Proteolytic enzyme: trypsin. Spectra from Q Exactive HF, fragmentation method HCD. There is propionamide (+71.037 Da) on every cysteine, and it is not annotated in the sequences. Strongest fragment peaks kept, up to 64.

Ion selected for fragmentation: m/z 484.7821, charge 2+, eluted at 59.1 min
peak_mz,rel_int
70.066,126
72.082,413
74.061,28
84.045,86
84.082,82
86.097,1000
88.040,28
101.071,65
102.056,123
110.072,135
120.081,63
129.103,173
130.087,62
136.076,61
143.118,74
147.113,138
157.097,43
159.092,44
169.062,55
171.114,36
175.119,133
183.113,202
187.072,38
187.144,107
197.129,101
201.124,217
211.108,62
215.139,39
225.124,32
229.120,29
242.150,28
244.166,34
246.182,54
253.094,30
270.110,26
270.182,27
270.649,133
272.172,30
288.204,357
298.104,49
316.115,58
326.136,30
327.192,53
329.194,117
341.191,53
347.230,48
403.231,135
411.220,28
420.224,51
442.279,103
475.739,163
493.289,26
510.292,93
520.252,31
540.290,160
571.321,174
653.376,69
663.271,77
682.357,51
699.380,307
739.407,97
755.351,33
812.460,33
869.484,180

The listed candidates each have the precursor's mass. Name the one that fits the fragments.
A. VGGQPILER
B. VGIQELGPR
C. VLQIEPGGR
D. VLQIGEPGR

(B)

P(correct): 0.99
What each peak is:
86.097 → imm. L/I
72.082 → imm. V
699.380 → y6
869.484 → y8
571.321 → y5
129.103 → a2
175.119 → y1
70.066 → imm. P
102.056 → imm. E
329.194 → y3
442.279 → y4
84.045 → imm. E-H2O
143.118 → internal GI-CO
101.071 → imm. Q
341.191 → y6-H2O^2+
682.357 → y6-NH3
157.097 → b2
171.114 → internal GI
812.460 → y7
272.172 → y2
242.150 → internal IQ
270.182 → b3